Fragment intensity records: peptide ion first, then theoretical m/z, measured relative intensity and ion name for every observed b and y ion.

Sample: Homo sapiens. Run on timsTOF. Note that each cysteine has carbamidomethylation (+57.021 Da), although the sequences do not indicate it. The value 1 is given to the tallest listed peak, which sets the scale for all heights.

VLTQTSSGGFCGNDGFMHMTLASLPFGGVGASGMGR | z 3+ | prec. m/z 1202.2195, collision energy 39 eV
314.207  0.45 [b3]
543.314  0.27 [b5]
603.308  0.69 [y13(2+)]
630.346  0.54 [b6]
635.293  0.49 [y7]
717.378  0.61 [b7]
738.885  0.57 [y16(2+)]
774.399  0.29 [b8]
848.404  0.69 [y10]
978.489  0.44 [b10]
995.473  0.52 [y11]
1064.948  0.62 [b20(2+)]
1092.526  0.31 [y12]
1138.520  0.27 [b11]
1157.008  0.48 [b22(2+)]
1200.525  0.55 [b23(2+)]
1205.559  0.18 [y24(2+)]
1205.609  1.00 [y13]
1257.067  0.34 [b24(2+)]
1292.642  0.39 [y14]
1314.085  0.46 [y26(2+)]
1416.130  0.56 [y28(2+)]
1444.640  0.60 [y29(2+)]
1549.712  0.25 [b31(2+)]
1582.196  0.38 [y32(2+)]

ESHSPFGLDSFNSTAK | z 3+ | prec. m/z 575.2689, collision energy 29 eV
319.198  0.31 [y3]
334.174  0.31 [y6(2+)]
354.141  0.39 [b3]
406.230  0.27 [y4]
441.173  0.35 [b4]
485.717  0.42 [b9(2+)]
520.256  0.37 [y10(2+)]
520.273  0.98 [y5]
529.233  0.54 [b10(2+)]
538.226  0.31 [b5]
667.341  0.33 [y6]
685.294  0.48 [b6]
742.315  0.44 [b7]
754.362  0.54 [y14(2+)]
754.373  1.00 [y7]
855.400  0.38 [b8]
869.400  0.48 [y8]
970.427  0.19 [b9]
982.484  0.34 [y9]
1039.505  0.24 [y10]
1057.458  0.41 [b10]

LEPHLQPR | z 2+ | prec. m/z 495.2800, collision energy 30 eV
400.230  0.49 [y3]
477.246  0.54 [b4]
513.314  0.93 [y4]
650.373  1.00 [y5]
718.388  0.46 [b6]
747.426  0.94 [y6]

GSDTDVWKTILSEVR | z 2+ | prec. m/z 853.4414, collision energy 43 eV
403.230  0.90 [y3]
490.262  1.00 [y4]
603.346  0.82 [y5]
716.430  0.73 [y6]
990.453  0.68 [b9]
1103.537  0.47 [b10]
1216.621  0.91 [b11]
1303.653  0.74 [b12]

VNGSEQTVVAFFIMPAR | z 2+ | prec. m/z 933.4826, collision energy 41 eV
271.140  0.41 [b3]
343.209  0.22 [y3]
358.172  0.23 [b4]
474.249  0.49 [y4]
487.215  0.49 [b5]
587.333  0.59 [y5]
615.273  0.53 [b6]
716.321  0.30 [b7]
734.402  0.30 [y6]
815.389  1.00 [b8]
881.470  0.41 [y7]
914.458  0.21 [b9]
952.507  0.34 [y8]
985.495  0.61 [b10]
1051.576  0.57 [y9]
1132.563  0.22 [b11]
1150.644  0.10 [y10]
1251.692  0.20 [y11]
1279.632  0.21 [b12]
1379.750  0.13 [y12]
1508.793  0.27 [y13]
1652.846  0.36 [y15]

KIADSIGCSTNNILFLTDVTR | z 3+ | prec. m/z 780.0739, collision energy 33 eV
276.167  0.43 [y2]
375.235  0.25 [y3]
426.235  0.62 [y7(2+)]
482.777  0.48 [y8(2+)]
490.262  0.33 [y4]
515.282  0.17 [b5]
517.253  0.33 [b10(2+)]
591.310  0.55 [y5]
628.366  0.31 [b6]
631.296  0.43 [b12(2+)]
653.362  0.49 [y11(2+)]
687.838  0.60 [b13(2+)]
704.394  0.91 [y6]
744.380  0.54 [b14(2+)]
817.914  0.38 [b15(2+)]
845.419  0.25 [b8]
851.462  1.00 [y7]
912.470  0.16 [y16(2+)]
932.451  0.23 [b9]
964.546  0.38 [y8]
1077.630  0.27 [y9]
1082.551  0.52 [b20(2+)]
1147.541  0.22 [b11]
1261.584  0.26 [b12]
1374.668  0.19 [b13]

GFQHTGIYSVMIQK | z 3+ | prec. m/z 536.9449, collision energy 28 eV
275.171  1.00 [y2]
388.255  0.42 [y3]
434.733  0.86 [y7(2+)]
470.215  0.52 [b4]
496.235  0.78 [b9(2+)]
519.296  0.97 [y4]
570.310  0.46 [y10(2+)]
571.262  0.25 [b5]
611.290  0.78 [b11(2+)]
618.364  0.51 [y5]
628.284  0.64 [b6]
638.840  0.57 [y11(2+)]
705.396  0.75 [y6]
741.368  0.28 [b7]
868.460  0.31 [y7]
904.431  0.97 [b8]
981.544  0.36 [y8]
1038.565  0.46 [y9]
1090.532  0.45 [b10]

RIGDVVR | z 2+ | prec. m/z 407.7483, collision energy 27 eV
327.214  0.40 [b3]
373.256  0.41 [y3]
442.241  0.61 [b4]
541.309  0.48 [b5]
545.304  0.41 [y5]
640.378  0.29 [b6]
658.388  1.00 [y6]